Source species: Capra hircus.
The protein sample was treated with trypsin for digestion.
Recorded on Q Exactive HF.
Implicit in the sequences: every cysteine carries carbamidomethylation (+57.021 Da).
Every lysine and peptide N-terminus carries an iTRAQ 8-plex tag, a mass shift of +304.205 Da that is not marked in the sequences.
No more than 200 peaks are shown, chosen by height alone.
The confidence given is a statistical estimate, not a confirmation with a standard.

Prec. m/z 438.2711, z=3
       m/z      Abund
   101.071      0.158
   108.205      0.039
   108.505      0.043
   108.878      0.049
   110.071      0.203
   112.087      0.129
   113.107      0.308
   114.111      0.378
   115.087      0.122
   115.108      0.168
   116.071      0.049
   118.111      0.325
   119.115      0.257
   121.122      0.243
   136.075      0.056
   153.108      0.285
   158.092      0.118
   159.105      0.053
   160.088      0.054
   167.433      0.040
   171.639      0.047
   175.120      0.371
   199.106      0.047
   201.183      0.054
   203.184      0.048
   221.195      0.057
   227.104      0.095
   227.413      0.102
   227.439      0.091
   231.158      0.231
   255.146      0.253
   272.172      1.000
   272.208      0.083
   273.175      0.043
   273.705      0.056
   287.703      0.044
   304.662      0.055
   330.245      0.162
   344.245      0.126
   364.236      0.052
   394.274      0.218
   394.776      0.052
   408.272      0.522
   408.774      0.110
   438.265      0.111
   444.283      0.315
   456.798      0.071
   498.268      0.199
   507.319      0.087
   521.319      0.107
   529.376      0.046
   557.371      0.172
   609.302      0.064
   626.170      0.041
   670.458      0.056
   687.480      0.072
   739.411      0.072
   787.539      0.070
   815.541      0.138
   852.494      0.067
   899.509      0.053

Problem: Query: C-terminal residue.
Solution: The residue is arginine (R).

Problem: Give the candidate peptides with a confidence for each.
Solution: RLIQPEPR (prob. 99%)

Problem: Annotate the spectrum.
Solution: 272.17: y2; 408.27: b4++; 114.11: reporter; 175.12: y1; 118.11: reporter; 113.11: reporter; 119.12: reporter; 255.15: y2-NH3; 121.12: reporter; 231.16: b1++; 498.27: y4; 557.37: b2-NH3; 115.11: reporter; 101.07: Q immonium; 815.54: b4; 112.09: R-NH3 immonium; 344.25: b3++; 158.09: y1-NH3; 408.77: b4++ iso1; 521.32: b6++; 227.10: int(PE); 687.48: b3; 739.41: y6; 456.80: b5++; 852.49: y7; 609.30: y5-NH3; 670.46: b3-NH3; 304.66: y5-H2O++; 199.11: int(PE-CO); 287.70: b2++; 273.18: y2 iso1

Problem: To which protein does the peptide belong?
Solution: Tensin 1 (TNS1, A0A452EMM8), residues 1012 to 1019; number of other genes with the same peptide: 1.

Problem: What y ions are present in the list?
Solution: y1, y2, y4, y6 and y7.

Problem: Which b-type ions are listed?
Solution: b1, b2, b3, b4, b5 and b6.